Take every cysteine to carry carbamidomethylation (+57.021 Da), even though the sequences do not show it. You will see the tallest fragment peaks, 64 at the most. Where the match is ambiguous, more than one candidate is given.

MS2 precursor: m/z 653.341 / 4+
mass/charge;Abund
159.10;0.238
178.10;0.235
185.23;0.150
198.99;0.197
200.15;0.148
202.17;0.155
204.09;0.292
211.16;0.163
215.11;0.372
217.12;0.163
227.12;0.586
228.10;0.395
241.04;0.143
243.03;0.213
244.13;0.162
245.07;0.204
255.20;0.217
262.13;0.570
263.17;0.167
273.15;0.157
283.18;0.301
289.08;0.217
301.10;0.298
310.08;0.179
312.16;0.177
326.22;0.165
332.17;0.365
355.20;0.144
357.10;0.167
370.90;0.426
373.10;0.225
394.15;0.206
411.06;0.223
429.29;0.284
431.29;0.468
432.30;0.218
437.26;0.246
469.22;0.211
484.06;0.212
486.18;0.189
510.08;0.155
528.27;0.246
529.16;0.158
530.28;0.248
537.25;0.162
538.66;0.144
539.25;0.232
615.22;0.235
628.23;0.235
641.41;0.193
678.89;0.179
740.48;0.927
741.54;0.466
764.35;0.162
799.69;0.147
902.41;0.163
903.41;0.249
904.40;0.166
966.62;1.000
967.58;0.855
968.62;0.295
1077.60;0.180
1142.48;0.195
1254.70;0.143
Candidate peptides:
#1 GGSVQVLEDQELTCQPEPLVVKGK (firm)
Molecular formula: C112H188N30O39S | Monoisotopic mass: 2609.3371 Da | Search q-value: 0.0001 | Precursor neutral mass: 2609.335 Da
Fragment annotation: y2 = 204.09, y3 = 332.17, y4 = 431.29, y5 = 530.28, y7 = 740.48, y7++ = 370.90, y9 = 966.62, y11 = 1254.70, y14++ = 799.69, b3 = 202.17, b4 = 301.10, b5 = 429.29, b5++ = 215.11, b6 = 528.27, b7 = 641.41, b11 = 1142.48, y10-NH3 = 1077.60, b4-H2O = 283.18, a4 = 273.15, y7 isotope = 741.54

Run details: The sample was obtained from Mus musculus. Enzyme: trypsin. Expect fragment mass errors of up to 0.5 m/z.